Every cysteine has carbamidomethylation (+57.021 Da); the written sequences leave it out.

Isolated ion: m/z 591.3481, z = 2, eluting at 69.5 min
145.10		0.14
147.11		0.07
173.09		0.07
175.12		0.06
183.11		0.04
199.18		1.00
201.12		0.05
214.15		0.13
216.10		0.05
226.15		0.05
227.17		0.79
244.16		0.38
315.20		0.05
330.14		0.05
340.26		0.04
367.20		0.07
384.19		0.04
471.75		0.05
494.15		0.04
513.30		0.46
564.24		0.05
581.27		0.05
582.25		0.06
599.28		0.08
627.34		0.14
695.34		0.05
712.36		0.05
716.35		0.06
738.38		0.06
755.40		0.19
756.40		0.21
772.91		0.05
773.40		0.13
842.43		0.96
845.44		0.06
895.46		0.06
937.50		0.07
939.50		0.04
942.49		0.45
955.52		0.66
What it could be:
#1 LLISQNPTAPK | 0.99
Modified residues: none; Elemental formula: C53H92N14O16; Precursor error: +0.1 ppm; Intensity explained: 76%; Bonds covered: 8 of 10
Marked peaks: {"y1": 147.11, "y2": 244.16, "y3": 315.20, "y5": 513.30, "y6": 627.34, "y7": 755.40, "y8": 842.43, "y9": 955.52, "b2": 227.17, "b3": 340.26, "y2-H2O": 226.15, "y9-H2O": 937.50, "a2": 199.18, "internal-TA-CO": 145.10, "internal-TA": 173.09, "internal-IS-H2O": 183.11, "internal-IS": 201.12, "internal-SQ": 216.10, "internal-SQN": 330.14, "internal-PTAP": 367.20, "internal-NPTA": 384.19}

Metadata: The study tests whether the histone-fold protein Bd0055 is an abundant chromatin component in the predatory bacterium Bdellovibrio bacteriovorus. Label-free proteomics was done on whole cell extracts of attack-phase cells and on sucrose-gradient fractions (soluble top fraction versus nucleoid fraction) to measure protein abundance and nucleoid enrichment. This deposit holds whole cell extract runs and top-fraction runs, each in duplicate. Sample details: organism: Bdellovibrio bacteriovorus; material: cells; extract: whole cell extract; method: Q Exactive, HCD, 120 min gradient. Digested with trypsin. Fragmentation was done with HCD.